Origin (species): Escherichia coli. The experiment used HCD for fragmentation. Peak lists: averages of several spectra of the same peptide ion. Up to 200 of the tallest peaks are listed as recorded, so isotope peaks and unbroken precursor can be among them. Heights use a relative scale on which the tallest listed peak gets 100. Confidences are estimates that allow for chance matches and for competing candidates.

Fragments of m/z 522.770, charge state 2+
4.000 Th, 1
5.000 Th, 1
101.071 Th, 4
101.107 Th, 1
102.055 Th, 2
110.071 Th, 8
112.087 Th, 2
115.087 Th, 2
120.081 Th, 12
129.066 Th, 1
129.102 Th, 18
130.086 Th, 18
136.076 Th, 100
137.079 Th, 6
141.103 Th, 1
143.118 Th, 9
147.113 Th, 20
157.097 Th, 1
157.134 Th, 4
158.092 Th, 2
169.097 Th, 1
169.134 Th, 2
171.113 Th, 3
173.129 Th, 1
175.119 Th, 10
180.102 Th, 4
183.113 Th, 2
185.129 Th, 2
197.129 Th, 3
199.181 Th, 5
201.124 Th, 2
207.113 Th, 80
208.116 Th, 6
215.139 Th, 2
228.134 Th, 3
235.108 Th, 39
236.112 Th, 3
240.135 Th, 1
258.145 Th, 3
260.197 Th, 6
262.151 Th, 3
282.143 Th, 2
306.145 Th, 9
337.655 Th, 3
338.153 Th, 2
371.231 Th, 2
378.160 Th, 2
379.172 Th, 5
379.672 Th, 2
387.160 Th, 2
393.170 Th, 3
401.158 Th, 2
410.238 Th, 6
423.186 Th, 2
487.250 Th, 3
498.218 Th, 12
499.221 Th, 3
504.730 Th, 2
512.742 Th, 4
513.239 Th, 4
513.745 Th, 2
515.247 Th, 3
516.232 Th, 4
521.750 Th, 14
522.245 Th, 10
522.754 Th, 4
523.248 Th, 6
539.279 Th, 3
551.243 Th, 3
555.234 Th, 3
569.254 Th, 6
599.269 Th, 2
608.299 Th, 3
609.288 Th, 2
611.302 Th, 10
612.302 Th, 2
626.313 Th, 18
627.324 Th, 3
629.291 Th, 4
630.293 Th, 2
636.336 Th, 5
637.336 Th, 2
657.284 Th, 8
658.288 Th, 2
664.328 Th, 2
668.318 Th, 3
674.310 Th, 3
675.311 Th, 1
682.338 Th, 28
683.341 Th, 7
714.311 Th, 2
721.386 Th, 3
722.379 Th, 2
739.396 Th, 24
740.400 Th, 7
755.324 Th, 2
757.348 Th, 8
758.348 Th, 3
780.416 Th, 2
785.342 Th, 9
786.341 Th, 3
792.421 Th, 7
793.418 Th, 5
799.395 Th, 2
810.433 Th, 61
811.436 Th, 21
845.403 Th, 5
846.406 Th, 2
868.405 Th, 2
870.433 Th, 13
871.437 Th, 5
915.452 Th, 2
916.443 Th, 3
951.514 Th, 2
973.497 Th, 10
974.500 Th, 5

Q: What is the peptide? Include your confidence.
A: AYALSEQLK + a sodium ion in place of a proton (+21.982 Da) (site open)
Probability: 0.99

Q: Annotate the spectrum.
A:
- 136.08: Imm-Y
- 207.11: a2+
- 810.43: y7+
- 235.11: b2+
- 739.40: y6+
- 811.44: y7+ 13C
- 147.11: y1+
- 626.31: y5+
- 129.10: y1-H2O+
- 130.09: y1-NH3+
- 973.50: y8+
- 306.15: b3+
- 785.34: b7+
- 657.28: b6+
- 757.35: a7+
- 740.40: y6+ 13C
- 792.42: y7-H2O+
- 208.12: a2+ 13C
- 137.08: Imm-Y 13C
- 260.20: y2+
- 793.42: y7-H2O+ 13C
- 974.50: y8+ 13C
- 629.29: a6+
- 101.07: Imm-Q
- 157.13: AL-CO internal
- 236.11: b2+ 13C
- 627.32: y5+ 13C
- 786.34: b7+ 13C
- 393.17: E(+21.98)QL internal
- 721.39: y6-H2O+
- 608.30: y5-H2O+
- 487.25: y8++
- 758.35: a7+ 13C
- 539.28: y4+
- 201.12: LS internal
- 722.38: y6-H2O+ 13C
- 423.19: ALSE(+21.98) internal
- 658.29: b6+ 13C
- 371.23: y3-NH3+
- 183.11: LS-H2O internal
- 609.29: y5-NH3+
- 185.13: AL internal
- 630.29: a6+ 13C
- 101.11: Imm-K
- 173.13: LS-CO internal

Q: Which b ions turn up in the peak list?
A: b2, b3, b6 and b7.

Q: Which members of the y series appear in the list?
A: y1, y2, y4, y5, y6, y7 and y8.

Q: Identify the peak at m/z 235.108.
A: At m/z 235.108: b2+, corresponding to the first 2 residues (AY), charge 1+.